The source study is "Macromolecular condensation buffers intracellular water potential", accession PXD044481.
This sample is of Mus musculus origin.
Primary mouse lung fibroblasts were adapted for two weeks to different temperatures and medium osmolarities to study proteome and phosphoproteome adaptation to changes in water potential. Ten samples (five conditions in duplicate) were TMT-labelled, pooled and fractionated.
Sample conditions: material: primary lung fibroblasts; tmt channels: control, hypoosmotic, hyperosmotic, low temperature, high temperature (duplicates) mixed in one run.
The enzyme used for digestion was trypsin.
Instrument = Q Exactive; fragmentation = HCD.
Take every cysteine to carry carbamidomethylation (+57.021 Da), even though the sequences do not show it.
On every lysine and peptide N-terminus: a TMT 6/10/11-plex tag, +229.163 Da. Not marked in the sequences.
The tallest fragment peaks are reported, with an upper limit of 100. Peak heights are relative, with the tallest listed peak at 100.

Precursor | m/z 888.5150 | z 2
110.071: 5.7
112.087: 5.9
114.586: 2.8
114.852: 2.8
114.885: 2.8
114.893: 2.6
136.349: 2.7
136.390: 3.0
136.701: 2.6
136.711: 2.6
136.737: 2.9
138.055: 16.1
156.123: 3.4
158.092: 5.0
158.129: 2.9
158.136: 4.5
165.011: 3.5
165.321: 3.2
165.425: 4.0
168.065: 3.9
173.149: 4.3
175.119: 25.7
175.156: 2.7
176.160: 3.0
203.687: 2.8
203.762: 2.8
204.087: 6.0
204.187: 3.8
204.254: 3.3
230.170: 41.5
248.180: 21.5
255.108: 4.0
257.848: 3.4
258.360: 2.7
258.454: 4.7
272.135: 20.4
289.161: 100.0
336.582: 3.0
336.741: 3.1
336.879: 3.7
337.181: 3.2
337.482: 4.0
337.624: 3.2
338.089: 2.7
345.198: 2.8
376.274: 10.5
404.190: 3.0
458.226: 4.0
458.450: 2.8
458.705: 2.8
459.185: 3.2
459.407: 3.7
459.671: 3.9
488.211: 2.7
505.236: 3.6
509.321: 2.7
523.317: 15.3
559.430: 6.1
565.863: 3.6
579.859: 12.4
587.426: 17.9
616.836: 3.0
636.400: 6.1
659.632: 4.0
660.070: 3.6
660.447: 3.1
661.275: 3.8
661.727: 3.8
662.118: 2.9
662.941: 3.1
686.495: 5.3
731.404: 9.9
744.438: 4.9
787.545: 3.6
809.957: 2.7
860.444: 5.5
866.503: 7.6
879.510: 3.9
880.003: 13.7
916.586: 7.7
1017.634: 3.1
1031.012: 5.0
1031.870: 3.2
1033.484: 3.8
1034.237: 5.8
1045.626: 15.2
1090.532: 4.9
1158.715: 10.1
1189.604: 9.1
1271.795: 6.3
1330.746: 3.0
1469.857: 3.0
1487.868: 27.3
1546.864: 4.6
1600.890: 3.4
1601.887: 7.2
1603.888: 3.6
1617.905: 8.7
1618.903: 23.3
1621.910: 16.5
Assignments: 112.087 -> imm(R-NH3), 158.092 -> y1-NH3, 175.119 -> y1, 230.170 -> intact tag, 272.135 -> y2-NH3, 289.161 -> y2, 404.190 -> y3, 488.211 -> y4-NH3, 505.236 -> y4, 523.317 -> b5²⁺, 559.430 -> a1, 579.859 -> b6²⁺, 587.426 -> b1, 636.400 -> b7²⁺, 686.495 -> b2, 731.404 -> y6, 744.438 -> b9²⁺, 787.545 -> b3, 860.444 -> y7, 879.510 -> p-H2O²⁺, 880.003 -> p-NH3²⁺, 916.586 -> b4, 1017.634 -> a5, 1045.626 -> b5, 1090.532 -> y9, 1158.715 -> b6, 1189.604 -> y10, 1271.795 -> b7, 1469.857 -> b9-H2O, 1487.868 -> b9
Top hit: KVTEELLTDNR - secure
Modifications: only the fixed ones; Precursor mass error: -2.3 ppm; Intensity explained: 55%; Bonds covered: 10 of 10; Protein: Signal recognition particle subunit SRP68 (Srp68, Q8BMA6); Protein positions: 111-121; Species: Mus musculus; Order taken from the database: none